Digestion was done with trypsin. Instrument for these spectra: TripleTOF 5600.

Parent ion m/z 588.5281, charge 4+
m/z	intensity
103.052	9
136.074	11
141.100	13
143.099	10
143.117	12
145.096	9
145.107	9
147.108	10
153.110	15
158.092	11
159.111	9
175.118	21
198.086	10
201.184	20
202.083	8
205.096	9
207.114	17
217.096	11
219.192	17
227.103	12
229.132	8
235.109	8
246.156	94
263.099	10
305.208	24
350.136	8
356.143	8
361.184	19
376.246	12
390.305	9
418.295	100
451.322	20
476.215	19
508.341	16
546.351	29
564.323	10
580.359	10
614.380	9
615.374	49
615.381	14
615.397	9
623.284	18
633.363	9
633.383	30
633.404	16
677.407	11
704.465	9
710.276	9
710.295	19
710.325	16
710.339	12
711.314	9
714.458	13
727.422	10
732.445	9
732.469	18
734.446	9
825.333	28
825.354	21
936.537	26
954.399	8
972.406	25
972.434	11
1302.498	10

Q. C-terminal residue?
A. R, arginine.

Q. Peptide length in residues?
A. 18 residues long.

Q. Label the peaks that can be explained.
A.
175.118  y1 +R
246.156  y2 +A
361.184  y3 +D
476.215  y4 +D
623.284  y5 +F
825.333  y7 +DS
972.406  y8 +F
1302.498  y11 +NSE
418.295  b1 +[+304.2054]-L
546.351  b2 +Q
633.383  b3 +S
732.445  b4 +V
936.537  b6 +FG
158.092  y1-NH3
229.132  y2-NH3
954.399  y8-H2O
615.374  b3-H2O
714.458  b4-H2O
390.305  a1
202.083  internal NS
205.096  internal FG
263.099  internal FD
350.136  internal FDS

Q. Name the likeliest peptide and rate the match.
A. [+304.2054]-LQSVFGLNSEFDSFDDAR (prob. 99%)